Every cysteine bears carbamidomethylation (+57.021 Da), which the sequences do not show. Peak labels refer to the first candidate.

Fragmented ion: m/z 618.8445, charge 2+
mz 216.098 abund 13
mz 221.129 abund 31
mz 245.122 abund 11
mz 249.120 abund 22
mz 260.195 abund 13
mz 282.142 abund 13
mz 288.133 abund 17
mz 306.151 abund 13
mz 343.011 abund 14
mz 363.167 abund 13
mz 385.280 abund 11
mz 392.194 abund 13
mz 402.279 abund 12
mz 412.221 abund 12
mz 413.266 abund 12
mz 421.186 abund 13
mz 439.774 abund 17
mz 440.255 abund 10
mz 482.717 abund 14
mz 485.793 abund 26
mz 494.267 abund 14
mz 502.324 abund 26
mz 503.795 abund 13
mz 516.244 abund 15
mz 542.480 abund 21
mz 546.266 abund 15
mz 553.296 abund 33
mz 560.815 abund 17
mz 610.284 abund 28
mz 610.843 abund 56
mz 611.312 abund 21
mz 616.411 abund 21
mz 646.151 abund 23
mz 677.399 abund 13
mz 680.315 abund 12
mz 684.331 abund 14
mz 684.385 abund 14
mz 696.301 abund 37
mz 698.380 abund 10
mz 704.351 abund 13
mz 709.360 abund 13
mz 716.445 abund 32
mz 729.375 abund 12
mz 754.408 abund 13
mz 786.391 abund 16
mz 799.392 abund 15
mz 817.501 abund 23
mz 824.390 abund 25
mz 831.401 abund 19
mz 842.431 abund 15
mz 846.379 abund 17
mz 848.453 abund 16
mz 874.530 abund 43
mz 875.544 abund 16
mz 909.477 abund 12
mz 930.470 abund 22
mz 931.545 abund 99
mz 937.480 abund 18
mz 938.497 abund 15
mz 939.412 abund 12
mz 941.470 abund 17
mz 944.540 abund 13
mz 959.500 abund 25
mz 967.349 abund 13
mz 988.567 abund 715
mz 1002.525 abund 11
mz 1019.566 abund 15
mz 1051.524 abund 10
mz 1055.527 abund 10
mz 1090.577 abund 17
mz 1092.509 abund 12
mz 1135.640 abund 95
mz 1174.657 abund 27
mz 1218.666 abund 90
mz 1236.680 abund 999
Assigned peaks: 216.098 -> internal GGT; 221.129 -> a2; 249.120 -> b2; 260.195 -> y2; 288.133 -> b3-H2O; 306.151 -> b3; 363.167 -> b4; 502.324 -> y4; 716.445 -> y5; 817.501 -> y6; 848.453 -> b8; 874.530 -> y7; 931.545 -> y8; 959.500 -> b9-H2O; 988.567 -> y9; 1090.577 -> b10; 1135.640 -> y10; 1236.680 -> precursor
Suggested sequence: TFGGGTK(hib)LEIK
ID confidence: 80%
Lower-ranked matches: TFGGGTK(hib)LELK - 10%
The I/L forms fit the peaks equally well.
Neutral mass: 1235.674 Da

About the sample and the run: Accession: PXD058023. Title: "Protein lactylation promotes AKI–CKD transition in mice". Sample source (organism): Mus musculus. Sample details: material: kidney. Enzyme: trypsin. Data were collected on timsTOF Pro. Processing: isotope clusters collapsed and converted to charge 1; other peaks left as measured.